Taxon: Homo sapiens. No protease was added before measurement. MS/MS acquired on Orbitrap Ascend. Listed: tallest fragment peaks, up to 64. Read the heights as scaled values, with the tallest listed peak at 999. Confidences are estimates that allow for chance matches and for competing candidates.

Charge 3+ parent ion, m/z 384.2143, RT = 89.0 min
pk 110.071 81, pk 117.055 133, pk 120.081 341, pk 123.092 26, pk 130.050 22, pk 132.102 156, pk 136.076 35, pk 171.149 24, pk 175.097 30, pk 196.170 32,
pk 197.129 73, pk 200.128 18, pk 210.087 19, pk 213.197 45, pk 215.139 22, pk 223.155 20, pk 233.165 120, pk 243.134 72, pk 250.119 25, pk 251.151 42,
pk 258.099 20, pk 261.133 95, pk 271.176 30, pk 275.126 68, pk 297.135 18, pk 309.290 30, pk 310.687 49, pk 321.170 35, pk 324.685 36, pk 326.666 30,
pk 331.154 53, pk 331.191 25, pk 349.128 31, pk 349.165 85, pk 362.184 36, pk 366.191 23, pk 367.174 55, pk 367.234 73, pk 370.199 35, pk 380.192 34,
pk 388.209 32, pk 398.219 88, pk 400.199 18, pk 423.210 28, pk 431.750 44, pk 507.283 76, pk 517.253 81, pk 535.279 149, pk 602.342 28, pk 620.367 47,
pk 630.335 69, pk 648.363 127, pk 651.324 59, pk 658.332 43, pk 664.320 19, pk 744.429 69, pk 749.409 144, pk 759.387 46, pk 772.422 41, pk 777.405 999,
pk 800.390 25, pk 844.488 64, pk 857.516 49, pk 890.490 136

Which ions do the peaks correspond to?
110.071 is imm. H; 120.081 is imm. F; 132.102 is y1+; 223.155 is internal LH-CO; 233.165 is a2+; 243.134 is y2-H2O+; 251.151 is internal LH; 275.126 is internal HH; 324.685 is b5++; 362.184 is internal HLE-H2O; 380.192 is internal HLE; 388.209 is internal LHH; 398.219 is b3+; 507.283 is a4+; 517.253 is internal HHLE; 535.279 is b4+; 620.367 is a5+; 648.363 is b5+; 749.409 is a6+; 759.387 is b6-H2O+; 777.405 is b6+; 890.490 is b7+

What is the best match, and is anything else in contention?
FLHHLEIEL
Certainty: almost certain, 99%
Other contenders: nothing close

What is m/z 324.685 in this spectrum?
The annotation at m/z 324.685 is b5++, which stands for the first 5 residues (FLHHL), charge 2+.

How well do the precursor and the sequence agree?
Referenced to the computed m/z of 384.2134, the error is +2.5 ppm.

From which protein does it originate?
Integrin alpha-11 (ITGA11, Q9UKX5), residues 919 to 927.

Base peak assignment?
The ion observed at m/z 777.405 is b6+. It represents the first 6 residues (FLHHLE), charge 1+.